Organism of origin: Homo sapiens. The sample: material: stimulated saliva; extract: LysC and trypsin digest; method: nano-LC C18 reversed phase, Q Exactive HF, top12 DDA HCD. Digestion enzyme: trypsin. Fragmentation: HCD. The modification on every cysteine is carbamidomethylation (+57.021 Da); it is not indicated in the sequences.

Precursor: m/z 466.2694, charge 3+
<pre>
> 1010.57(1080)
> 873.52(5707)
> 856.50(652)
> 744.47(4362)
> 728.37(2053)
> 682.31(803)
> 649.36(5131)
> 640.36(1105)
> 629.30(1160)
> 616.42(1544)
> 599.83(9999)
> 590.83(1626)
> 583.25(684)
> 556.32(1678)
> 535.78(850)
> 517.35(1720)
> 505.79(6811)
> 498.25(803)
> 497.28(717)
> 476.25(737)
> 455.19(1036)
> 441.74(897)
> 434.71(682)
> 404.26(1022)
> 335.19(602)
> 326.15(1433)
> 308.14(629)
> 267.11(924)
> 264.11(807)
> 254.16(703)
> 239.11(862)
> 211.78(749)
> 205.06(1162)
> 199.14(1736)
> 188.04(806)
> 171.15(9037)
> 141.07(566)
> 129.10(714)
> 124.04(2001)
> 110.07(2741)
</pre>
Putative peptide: VVSTHEQVLRTK [0.99]
Modified residues: none; Chemical formula: C60H105N19O19; Theoretical neutral mass: 1395.7834 Da; Precursor mass error: +2.1 ppm; Source protein: Keratin, type I cytoskeletal 14 (KRT14, P02533); Organism: Homo sapiens; Neutral mass: 1395.786 Da
Fragment matches:
404.26  y3
517.35  y4
616.42  y5
744.47  y6
873.52  y7
1010.57  y8
505.79  y8(2+)
556.32  y9(2+)
599.83  y10(2+)
649.36  y11(2+)
199.14  b2
497.28  b9(2+)
129.10  y1-H2O
856.50  y7-NH3
590.83  y10-H2O(2+)
640.36  y11-H2O(2+)
171.15  a2
239.11  internal TH
267.11  internal HE
308.14  internal STH-H2O
326.15  internal STH
455.19  internal STHE
110.07  H immonium
Further peaks fit a co-eluting peptide: GM(+15.99)VMYTSK [z=2] - b2 205.06, y3 335.19, y4 498.25, y5 629.30, y6 728.37